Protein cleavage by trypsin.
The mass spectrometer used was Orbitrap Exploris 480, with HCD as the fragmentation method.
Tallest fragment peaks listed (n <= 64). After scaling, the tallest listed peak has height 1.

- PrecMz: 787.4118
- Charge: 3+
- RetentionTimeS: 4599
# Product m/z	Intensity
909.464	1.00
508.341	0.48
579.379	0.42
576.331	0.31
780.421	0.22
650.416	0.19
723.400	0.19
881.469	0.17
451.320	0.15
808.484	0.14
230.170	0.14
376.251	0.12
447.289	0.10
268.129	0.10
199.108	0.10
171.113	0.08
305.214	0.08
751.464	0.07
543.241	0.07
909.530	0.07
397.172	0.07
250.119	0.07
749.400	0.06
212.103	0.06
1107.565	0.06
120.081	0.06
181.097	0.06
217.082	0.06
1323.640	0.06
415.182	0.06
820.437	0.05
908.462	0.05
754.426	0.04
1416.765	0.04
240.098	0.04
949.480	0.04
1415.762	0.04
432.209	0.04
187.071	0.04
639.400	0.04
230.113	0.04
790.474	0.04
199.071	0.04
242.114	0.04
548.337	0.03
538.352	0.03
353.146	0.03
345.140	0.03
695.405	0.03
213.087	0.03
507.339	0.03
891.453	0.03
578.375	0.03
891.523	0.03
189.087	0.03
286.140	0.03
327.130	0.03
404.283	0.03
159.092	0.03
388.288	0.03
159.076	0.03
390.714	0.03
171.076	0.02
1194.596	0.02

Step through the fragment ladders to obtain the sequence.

The precursor is at m/z 787.4118, its charge is 3+, and its neutral mass is 2359.214 Da.

The y series goes from the C-terminus, and its starting value is water plus a proton (19.018):
y1 451.320: +432.302 = K(+304.21)
y2 508.341: +57.021 = G
y3 579.379: +71.038 = A
y4 650.416: +71.037 = A
y5 751.464: +101.048 = T
y6 808.484: +57.020 = G
y7 909.530: +101.046 = T
Gap from the last y ion to MH+: 1450.69 = an unresolved gap

From a start of one proton (1.007), the b ions read from the N-terminal end:
b1 376.251: +375.244 = A with the terminal +304.21
b2 447.289: +71.038 = A
b3 576.331: +129.042 = E
b4 723.400: +147.069 = F
b5 780.421: +57.021 = G
b6 909.464: +129.043 = E
b8 1107.565: +198.101 = a gap consistent with P + T
b9 1194.596: +87.031 = S
b10 1323.640: +129.044 = E

The complement of y 909.530 lies 128.06 from b 1323.640: Q

Together the steps give (tmtpro)-AAEFGE{198.101}SEQTGTAAGK(tmtpro), with each open stretch written as its mass.

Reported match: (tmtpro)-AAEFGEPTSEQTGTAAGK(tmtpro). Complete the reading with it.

198.101: PT, 198.100 by calculation
The peptide's calculated mass is 2359.215 Da.

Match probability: 99%
Marked peaks: 451.320 [y1] | 508.341 [y2] | 579.379 [y3] | 650.416 [y4] | 751.464 [y5] | 808.484 [y6] | 909.530 [y7] | 376.251 [b1] | 447.289 [b2] | 576.331 [b3] | 723.400 [b4] | 780.421 [b5] | 909.464 [b6] | 1107.565 [b8] | 1194.596 [b9] | 1323.640 [b10] | 790.474 [y6-H2O] | 891.523 [y7-H2O] | 891.453 [b6-H2O] | 548.337 [a3] | 695.405 [a4] | 881.469 [a6] | 159.076 [internal TG] | 171.076 [internal TS-H2O] | 171.113 [internal PT-CO] | 181.097 [internal PT-H2O] | 187.071 [internal GE] | 189.087 [internal TS] | 199.071 [internal SE-H2O] | 199.108 [internal PT] | 212.103 [internal QT-H2O] | 217.082 [internal SE] | 230.113 [internal QT] | 268.129 [internal PTS-H2O] | 286.140 [internal PTS] | 327.130 [internal SEQ-H2O] | 345.140 [internal SEQ] | 415.182 [internal EPTS] | 543.241 [internal PTSEQ] | 120.081 [imm(F)] | 305.214 [whole tag]